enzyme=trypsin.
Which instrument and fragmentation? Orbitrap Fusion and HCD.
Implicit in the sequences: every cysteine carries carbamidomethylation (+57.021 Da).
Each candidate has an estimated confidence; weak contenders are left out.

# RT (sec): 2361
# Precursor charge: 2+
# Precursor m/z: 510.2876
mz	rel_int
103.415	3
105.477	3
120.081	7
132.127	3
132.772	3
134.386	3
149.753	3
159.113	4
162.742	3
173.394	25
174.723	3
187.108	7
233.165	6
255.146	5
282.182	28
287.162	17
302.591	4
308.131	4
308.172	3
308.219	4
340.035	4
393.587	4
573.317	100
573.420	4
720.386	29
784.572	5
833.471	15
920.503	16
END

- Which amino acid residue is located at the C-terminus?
  R, arginine.

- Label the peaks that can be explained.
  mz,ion
120.081,F immonium
159.113,a2+
187.108,b2+
255.146,y2-NH3+
282.182,b3-H2O+
287.162,y5++
573.317,y5+
720.386,y6+
833.471,y7+
920.503,y8+

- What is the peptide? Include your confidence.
  #1 VSLFPGFPR (confidence 0.99)

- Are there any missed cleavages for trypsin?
  None present.